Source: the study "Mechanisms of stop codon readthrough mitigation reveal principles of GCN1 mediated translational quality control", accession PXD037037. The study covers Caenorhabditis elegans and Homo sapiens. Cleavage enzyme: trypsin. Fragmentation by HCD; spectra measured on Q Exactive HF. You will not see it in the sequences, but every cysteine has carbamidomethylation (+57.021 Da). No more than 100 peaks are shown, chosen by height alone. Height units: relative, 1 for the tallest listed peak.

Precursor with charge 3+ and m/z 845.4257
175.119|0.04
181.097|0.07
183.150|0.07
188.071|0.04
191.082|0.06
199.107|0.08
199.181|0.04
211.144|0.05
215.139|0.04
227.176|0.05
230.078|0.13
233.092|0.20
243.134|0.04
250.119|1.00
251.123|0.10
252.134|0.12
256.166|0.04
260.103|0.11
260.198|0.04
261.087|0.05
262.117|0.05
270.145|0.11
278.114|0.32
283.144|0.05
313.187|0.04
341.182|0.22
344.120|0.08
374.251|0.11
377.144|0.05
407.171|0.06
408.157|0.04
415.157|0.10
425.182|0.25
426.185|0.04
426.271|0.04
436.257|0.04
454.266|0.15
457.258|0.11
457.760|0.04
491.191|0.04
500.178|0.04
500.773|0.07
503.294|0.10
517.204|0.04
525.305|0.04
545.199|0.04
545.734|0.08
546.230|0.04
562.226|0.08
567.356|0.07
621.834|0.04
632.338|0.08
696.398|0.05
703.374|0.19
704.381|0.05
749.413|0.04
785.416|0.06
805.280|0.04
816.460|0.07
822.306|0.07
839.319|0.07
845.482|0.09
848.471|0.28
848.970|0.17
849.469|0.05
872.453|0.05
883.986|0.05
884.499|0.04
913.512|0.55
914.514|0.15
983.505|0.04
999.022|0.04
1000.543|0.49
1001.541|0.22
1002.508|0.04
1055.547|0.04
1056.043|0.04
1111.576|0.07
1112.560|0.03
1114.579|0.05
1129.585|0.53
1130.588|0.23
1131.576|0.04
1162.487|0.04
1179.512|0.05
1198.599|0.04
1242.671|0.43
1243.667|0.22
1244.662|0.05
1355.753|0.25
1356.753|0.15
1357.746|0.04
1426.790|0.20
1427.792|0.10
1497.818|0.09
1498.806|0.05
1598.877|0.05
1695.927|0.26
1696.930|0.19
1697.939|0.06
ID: NYFNDNAPTAALLESPIAEEARK (99%)
Precursor error: +4.1 ppm | Share of listed intensity explained: 85% | Cleavages seen: 17 of 22 | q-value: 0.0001 | Protein: Reticulon-like protein (ret-1, G5EDI2) | Taxon: Caenorhabditis elegans | Precursor neutral mass: 2533.255 Da | Residues whose order the peaks leave open: N1-Y2, N4-N6, A21-K23
Identified fragments:
181.097  internal PT-H2O
183.150  internal PI-CO
199.107  internal PT
199.181  internal LL-CO
211.144  internal PI
215.139  internal LE-CO
227.176  internal LL
230.078  internal ND
243.134  internal LE
250.119  a2
251.123  a2 iso1
252.134  internal APT-H2O
256.166  internal AAL
260.103  b2-H2O
261.087  b2-NH3
262.117  internal FN
270.145  internal APT
278.114  b2
341.182  internal APTA
344.120  internal NDN
374.251  y3
377.144  internal FND
407.171  b3-H2O
408.157  b3-NH3
415.157  internal NDNA
425.182  b3
426.185  b3 iso1
454.266  internal PTAAL
457.258  y8 2+
457.760  y8 2+ iso1
491.191  internal FNDN
500.773  y9 2+
503.294  y4
621.834  y11 2+
632.338  y5
703.374  y6
704.381  y6 iso1
749.413  y14 2+
816.460  y7
822.306  b7-NH3
848.471  y16 2+
848.970  y16 2+ iso1
849.469  y16 2+ iso2
883.986  y17 2+
913.512  y8
914.514  y8 iso1
983.505  y9-NH3
1000.543  y9
1001.541  y9 iso1
1055.547  y20 2+
1056.043  y20 2+ iso1
1111.576  y10-H2O
1112.560  y10-NH3
1129.585  y10
1130.588  y10 iso1
1162.487  b11-NH3
1179.512  b11
1242.671  y11
1243.667  y11 iso1
1244.662  y11 iso2
1355.753  y12
1356.753  y12 iso1
1357.746  y12 iso2
1426.790  y13
1427.792  y13 iso1
1497.818  y14
1598.877  y15
1695.927  y16
1696.930  y16 iso1
1697.939  y16 iso2